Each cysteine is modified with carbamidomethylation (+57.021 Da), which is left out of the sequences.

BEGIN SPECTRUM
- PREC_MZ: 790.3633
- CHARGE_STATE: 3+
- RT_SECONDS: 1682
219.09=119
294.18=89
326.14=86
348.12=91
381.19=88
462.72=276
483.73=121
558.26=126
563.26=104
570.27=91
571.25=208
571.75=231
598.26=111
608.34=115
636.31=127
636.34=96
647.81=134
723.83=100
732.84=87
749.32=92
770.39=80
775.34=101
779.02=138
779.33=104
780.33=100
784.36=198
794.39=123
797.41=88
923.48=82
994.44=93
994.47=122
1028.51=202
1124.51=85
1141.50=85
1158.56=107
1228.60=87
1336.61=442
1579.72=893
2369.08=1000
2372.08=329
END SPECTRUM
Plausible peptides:
1. NLDHGVTGEAM(ox)AESFDAFEKGK | 0.90
Formula: C101H153N27O37S
Theoretical neutral mass: 2368.0641 Da
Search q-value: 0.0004
Source protein: 2-oxoglutarate dehydrogenase, mitochondrial (CHLRE_12g537200v5, A0A2K3D581)
Residues: 87-108
Species: Chlamydomonas reinhardtii
What each peak is: [(326.14, "b(3)-NH3"), (462.72, "y(8)-NH3 2+"), (570.27, "y(10)-H2O 2+"), (571.25, "b(11) 2+"), (598.26, "b(12)-NH3 2+"), (608.34, "y(5)"), (636.31, "b(6)"), (723.83, "y(13) 2+"), (779.33, "b(15)-H2O 2+"), (784.36, "p-H2O 3+"), (794.39, "b(8)"), (923.48, "y(8)-H2O"), (994.47, "b(10)"), (1028.51, "y(9)"), (1141.50, "b(11)"), (1228.60, "y(11)"), (2369.08, "p")]

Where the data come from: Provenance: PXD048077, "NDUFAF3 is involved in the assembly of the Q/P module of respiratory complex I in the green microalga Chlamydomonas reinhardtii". Sample species: Chlamydomonas reinhardtii. The study asks how mitochondrial complex I, including the ferredoxin bridge and carbonic anhydrase domain, is assembled in Chlamydomonas reinhardtii, focusing on the assembly factor NDUFAF3. Mitochondria from a strain with C-terminally 3xFLAG-tagged NDUFAF3 were used for anti-FLAG immunoprecipitations, compared with wild-type mitochondria. Protein G immunoprecipitations with or without TYKY antibodies were also run, and interacting proteins were identified by mass spectrometry. Conditions of this sample: material: purified mitochondria; extract: immunoprecipitation eluate. Peptides were generated by digestion with trypsin. MS/MS acquired on Q Exactive.